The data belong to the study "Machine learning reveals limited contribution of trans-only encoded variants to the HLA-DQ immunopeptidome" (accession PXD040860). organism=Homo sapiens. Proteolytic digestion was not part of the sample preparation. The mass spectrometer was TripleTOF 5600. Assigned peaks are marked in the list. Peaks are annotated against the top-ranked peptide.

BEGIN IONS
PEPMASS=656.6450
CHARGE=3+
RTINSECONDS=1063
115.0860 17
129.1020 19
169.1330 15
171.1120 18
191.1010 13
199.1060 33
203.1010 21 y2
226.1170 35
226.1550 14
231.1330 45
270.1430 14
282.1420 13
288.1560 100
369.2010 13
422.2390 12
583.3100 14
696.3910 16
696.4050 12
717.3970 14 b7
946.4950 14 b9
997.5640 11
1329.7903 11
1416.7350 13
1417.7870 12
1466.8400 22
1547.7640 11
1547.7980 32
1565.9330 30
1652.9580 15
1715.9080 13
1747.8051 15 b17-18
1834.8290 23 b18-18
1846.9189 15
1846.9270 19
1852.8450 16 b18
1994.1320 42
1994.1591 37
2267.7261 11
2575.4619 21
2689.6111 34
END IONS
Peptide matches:
#1 SPSGKFITQWGEESSGSSP (0.60)
Precursor neutral mass: 1966.913 Da